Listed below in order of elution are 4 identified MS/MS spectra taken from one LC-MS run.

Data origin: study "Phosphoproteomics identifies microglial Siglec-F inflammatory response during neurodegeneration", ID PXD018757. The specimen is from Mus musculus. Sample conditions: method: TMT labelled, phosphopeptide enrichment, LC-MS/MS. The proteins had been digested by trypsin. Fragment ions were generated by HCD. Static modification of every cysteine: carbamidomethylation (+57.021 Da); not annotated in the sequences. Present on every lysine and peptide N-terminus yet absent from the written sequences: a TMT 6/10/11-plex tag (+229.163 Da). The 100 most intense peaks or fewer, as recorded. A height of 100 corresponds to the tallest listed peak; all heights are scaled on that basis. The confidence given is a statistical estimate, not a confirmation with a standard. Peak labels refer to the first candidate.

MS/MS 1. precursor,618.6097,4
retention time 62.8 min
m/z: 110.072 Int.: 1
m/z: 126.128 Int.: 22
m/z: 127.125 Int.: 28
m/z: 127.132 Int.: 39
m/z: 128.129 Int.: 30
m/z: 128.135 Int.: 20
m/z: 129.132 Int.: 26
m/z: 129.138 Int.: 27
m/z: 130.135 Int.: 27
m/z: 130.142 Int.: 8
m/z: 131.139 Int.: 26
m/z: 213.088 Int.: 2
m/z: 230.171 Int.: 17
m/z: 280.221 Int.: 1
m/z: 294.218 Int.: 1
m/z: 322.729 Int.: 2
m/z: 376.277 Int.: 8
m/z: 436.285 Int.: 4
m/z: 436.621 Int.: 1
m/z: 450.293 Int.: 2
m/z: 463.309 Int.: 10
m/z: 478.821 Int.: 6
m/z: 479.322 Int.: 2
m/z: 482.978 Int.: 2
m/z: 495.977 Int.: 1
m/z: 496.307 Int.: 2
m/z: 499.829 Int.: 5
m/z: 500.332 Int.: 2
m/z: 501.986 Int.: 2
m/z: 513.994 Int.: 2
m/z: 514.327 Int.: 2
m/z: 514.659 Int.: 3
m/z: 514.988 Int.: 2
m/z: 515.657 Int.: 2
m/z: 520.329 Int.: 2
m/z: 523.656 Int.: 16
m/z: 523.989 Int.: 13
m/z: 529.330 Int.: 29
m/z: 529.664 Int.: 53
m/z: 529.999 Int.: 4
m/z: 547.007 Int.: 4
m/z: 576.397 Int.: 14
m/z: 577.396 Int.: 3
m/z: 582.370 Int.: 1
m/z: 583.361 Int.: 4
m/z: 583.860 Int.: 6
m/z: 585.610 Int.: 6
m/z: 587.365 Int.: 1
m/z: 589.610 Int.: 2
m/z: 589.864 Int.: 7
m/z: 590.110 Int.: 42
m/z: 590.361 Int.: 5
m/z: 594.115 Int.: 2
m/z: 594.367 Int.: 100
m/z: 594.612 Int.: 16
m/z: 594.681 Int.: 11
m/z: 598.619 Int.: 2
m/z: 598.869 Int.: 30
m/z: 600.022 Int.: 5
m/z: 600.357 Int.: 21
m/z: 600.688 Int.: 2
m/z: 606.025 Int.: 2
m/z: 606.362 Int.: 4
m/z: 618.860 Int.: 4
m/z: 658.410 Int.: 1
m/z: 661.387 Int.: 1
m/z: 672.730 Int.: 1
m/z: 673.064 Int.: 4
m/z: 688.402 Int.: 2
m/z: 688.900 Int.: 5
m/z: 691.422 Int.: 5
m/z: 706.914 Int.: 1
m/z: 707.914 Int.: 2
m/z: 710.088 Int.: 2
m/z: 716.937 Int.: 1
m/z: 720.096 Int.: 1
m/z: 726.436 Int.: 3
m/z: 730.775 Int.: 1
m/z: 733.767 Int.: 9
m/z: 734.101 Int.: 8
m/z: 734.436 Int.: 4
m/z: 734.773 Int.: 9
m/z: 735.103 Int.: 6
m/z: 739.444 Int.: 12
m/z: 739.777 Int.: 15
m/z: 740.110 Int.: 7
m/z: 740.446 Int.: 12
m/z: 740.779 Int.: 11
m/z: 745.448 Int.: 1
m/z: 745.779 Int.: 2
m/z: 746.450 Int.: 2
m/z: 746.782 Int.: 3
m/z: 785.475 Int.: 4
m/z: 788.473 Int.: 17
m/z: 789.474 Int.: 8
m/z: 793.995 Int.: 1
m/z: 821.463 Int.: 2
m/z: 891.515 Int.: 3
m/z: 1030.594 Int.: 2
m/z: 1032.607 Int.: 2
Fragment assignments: reporter ion (126.128), reporter ion (127.125), reporter ion (127.132), reporter ion (128.129), reporter ion (128.135), reporter ion (129.132), reporter ion (129.138), reporter ion (130.135), reporter ion (130.142), reporter ion (131.139), tag ion (230.171), b1++ (294.218), b2++ (322.729), y1 (376.277), b8+++ (450.293), y2 (463.309), b5++ (499.829), b5++ 13C (500.332), y3 (576.397), y3 13C (577.396), precursor-H3PO4++++ (594.115), y11-H3PO4++ (688.402), y4 (691.422), y5 (788.473), y5 13C (789.474)
Top hit: KGPTRPPRPGT[Phospho]PDLSK (prob. 0.90)
Backbone bonds with an ion: 9 of 15

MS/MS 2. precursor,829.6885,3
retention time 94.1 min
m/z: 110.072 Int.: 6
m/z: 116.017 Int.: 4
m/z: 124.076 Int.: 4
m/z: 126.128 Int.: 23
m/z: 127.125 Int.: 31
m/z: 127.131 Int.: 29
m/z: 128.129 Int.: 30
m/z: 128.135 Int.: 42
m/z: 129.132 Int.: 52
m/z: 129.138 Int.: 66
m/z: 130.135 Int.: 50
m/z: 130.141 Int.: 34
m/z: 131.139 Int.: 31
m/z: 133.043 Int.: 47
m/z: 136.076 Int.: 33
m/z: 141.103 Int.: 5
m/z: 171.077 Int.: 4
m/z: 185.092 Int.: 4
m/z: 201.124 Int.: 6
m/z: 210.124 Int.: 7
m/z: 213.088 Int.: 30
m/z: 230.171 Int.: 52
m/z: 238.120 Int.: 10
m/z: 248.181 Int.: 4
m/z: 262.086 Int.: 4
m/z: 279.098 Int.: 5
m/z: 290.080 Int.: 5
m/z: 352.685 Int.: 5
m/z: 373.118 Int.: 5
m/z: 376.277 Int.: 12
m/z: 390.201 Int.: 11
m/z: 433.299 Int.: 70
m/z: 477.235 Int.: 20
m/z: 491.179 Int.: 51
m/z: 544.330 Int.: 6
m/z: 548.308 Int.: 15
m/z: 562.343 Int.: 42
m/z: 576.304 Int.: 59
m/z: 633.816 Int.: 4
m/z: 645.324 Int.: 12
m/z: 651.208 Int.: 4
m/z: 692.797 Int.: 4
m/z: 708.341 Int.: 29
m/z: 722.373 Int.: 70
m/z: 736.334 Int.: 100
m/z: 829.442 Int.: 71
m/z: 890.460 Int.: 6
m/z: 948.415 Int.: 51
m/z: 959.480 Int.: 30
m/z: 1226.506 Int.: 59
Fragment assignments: reporter ion (126.128), reporter ion (127.125), reporter ion (127.131), reporter ion (128.129), reporter ion (128.135), reporter ion (129.132), reporter ion (129.138), reporter ion (130.135), reporter ion (130.141), reporter ion (131.139), imm(C(cam)) (133.043), imm(Y) (136.076), PD-CO internal (185.092), PD internal (213.088), tag ion (230.171), CE-CO internal (262.086), DY internal (279.098), CE internal (290.080), y4-H2O++ (352.685), CPD internal (373.118), y1 (376.277), b1 (390.201), y2 (433.299), b2 (477.235), PDYD internal (491.179), y3-H2O (544.330), a3 (548.308), y3 (562.343), b3 (576.304), a4 (708.341), y4 (722.373), b4 (736.334), y6-H3PO4 (890.460), b6 (948.415), b8 (1226.506)
Top hit: CSVCPDYDLCS[Phospho]VCEGK (prob. 0.99)
Backbone bonds with an ion: 10 of 15

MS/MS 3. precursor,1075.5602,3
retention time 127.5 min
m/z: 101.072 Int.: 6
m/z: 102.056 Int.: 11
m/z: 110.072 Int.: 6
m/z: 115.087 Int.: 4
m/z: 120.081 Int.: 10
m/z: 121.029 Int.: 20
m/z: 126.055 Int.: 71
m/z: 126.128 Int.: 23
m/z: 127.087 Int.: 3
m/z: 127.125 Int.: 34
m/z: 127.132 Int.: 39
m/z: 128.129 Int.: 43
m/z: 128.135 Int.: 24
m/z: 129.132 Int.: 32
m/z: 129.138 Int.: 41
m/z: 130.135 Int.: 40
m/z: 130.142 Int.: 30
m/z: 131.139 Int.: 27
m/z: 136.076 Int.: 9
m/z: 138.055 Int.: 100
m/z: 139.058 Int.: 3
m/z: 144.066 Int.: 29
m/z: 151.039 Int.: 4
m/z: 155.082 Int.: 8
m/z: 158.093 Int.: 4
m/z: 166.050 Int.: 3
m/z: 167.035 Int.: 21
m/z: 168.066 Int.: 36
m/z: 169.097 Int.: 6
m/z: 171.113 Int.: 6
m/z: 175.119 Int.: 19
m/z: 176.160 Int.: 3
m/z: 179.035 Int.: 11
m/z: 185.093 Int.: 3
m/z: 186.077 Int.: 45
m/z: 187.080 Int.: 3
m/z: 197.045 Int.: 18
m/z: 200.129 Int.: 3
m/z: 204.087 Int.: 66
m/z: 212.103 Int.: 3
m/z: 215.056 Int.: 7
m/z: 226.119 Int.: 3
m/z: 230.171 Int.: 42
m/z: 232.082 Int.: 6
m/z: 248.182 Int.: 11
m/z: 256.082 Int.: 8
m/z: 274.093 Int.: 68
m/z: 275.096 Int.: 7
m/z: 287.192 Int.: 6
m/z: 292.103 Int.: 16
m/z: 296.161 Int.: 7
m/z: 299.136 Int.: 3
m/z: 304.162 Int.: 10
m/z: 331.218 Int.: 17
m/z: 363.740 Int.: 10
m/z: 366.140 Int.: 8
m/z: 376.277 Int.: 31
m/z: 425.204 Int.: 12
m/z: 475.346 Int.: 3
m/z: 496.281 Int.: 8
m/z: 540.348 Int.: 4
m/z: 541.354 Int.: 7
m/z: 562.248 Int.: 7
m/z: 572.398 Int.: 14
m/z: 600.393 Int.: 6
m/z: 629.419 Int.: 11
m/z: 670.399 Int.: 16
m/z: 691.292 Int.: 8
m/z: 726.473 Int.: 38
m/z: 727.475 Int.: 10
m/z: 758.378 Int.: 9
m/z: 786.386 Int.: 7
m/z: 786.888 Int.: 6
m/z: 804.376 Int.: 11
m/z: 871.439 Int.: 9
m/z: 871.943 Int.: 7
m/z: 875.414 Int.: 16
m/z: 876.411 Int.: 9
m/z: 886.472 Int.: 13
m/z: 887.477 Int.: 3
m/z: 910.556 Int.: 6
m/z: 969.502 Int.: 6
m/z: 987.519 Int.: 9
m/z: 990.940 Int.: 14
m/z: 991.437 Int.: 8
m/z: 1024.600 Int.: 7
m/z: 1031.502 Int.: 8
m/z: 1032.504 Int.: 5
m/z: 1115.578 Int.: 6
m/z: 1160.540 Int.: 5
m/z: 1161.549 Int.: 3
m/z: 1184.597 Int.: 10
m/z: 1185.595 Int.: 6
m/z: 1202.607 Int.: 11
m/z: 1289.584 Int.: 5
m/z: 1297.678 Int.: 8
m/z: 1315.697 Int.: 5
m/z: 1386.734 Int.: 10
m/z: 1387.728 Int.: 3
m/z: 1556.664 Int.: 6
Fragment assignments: imm(E) (102.056), imm(F) (120.081), reporter ion (126.128), reporter ion (127.125), reporter ion (127.132), reporter ion (128.129), reporter ion (128.135), reporter ion (129.132), reporter ion (129.138), reporter ion (130.135), reporter ion (130.142), reporter ion (131.139), imm(Y) (136.076), tag ion (230.171), b1 (287.192), y5++ (363.740), y1 (376.277), y2 (475.346), b8-H3PO4++ (496.281), b3 (540.348), y3 (572.398), y4 (629.419), y5 (726.473), y5 13C (727.475), b14-H3PO4++ (786.386), b14-H3PO4++ 13C (786.888), b16-H3PO4++ (871.439), b16-H3PO4++ 13C (871.943), y7 (910.556), y9 (1024.600)
Top hit: GPRPGS[Phospho]LDYSSGEGLGLTFGGPSPGPVK (prob. 0.85)
Backbone bonds with an ion: 9 of 27

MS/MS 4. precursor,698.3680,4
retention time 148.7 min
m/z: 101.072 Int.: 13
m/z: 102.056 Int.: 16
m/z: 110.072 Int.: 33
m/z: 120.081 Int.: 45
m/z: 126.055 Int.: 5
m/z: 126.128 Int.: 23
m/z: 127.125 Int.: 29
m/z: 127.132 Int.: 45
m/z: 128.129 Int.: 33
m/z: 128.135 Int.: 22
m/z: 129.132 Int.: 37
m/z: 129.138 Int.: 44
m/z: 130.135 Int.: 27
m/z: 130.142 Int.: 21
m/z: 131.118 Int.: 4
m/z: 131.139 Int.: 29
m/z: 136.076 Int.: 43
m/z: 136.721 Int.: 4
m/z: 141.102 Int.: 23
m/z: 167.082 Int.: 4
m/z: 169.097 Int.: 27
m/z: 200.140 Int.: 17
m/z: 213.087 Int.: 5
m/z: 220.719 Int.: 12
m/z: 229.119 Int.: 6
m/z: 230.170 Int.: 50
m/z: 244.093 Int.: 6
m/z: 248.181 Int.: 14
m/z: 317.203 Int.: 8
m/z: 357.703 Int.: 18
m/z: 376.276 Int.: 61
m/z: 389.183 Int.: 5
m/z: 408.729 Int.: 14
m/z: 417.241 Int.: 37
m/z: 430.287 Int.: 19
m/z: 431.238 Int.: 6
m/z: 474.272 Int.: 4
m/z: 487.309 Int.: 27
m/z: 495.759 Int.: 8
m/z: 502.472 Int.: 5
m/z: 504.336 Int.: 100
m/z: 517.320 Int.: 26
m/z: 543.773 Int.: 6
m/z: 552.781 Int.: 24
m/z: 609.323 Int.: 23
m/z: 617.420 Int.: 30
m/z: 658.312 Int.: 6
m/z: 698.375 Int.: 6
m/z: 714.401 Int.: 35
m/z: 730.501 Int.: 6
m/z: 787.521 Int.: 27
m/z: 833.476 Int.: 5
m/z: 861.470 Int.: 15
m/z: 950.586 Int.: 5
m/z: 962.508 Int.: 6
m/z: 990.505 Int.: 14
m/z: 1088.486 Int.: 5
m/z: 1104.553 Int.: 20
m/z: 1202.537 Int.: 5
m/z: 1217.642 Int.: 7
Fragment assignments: imm(Q) (101.072), imm(E) (102.056), imm(F) (120.081), reporter ion (126.128), reporter ion (127.125), reporter ion (127.132), reporter ion (128.129), reporter ion (128.135), reporter ion (129.132), reporter ion (129.138), reporter ion (130.135), reporter ion (130.142), reporter ion (131.139), imm(Y) (136.076), PA-CO internal (141.102), PA internal (169.097), LD internal (229.119), tag ion (230.170), EN internal (244.093), b1 (317.203), y1 (376.276), PAYG internal (389.183), b2 (430.287), y2-NH3 (487.309), y2 (504.336), b3 (517.320), y3 (617.420), b5-H3PO4 (714.401), y4 (730.501), y5 (787.521), b6-H3PO4 (861.470), y6 (950.586), b7-H3PO4 (990.505), b7 (1088.486), b8-H3PO4 (1104.553), b8 (1202.537), b9-H3PO4 (1217.642)
Top hit: SLSQS[Phospho]FENLLDEPAYGLIQK (prob. 0.90); SLS[Phospho]QSFENLLDEPAYGLIQK (prob. 0.05)
The peaks do not settle the modification site.
Backbone bonds with an ion: 11 of 19